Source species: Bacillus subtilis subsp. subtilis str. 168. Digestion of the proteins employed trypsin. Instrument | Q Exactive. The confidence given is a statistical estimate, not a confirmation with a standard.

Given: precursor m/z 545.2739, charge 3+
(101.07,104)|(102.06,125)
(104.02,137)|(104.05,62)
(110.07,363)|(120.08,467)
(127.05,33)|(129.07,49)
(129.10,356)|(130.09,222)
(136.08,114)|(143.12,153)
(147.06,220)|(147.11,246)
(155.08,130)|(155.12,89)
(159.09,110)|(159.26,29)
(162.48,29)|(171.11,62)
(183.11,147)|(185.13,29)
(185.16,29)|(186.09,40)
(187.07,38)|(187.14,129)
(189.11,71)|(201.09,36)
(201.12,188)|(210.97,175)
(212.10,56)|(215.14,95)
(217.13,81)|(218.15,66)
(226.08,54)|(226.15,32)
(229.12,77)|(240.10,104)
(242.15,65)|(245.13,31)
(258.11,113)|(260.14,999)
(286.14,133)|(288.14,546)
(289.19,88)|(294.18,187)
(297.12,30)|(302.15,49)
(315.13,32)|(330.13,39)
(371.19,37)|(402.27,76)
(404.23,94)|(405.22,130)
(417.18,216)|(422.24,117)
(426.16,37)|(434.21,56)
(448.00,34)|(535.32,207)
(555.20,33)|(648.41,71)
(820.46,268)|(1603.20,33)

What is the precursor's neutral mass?
M = (m/z − 1.00728) × 3 = 1632.800 Da.

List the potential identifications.
ENAEEAGLGDLIQFK (confidence 99%)

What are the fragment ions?
147.11 y1
294.18 y2
422.24 y3
535.32 y4
648.41 y5
820.46 y7
315.13 b3
129.10 y1-H2O
130.09 y1-NH3
404.23 y3-H2O
405.22 y3-NH3
226.08 b2-H2O
297.12 b3-H2O
426.16 b4-H2O
555.20 b5-H2O
102.06 a1
240.10 internal EAG-H2O
242.15 internal AGL
258.11 internal EAG
286.14 internal LGD
330.13 internal AEE
371.19 internal EAGL
101.07 immonium Q
120.08 immonium F

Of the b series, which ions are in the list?
b3.

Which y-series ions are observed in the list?
y1, y2, y3, y4, y5 and y7.

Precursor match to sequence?
Since the calculated m/z is 545.2738, the error works out to +0.2 ppm.

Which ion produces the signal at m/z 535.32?
Assignment for m/z 535.32: y4, i.e. the last 4 residues (IQFK), charge 1+.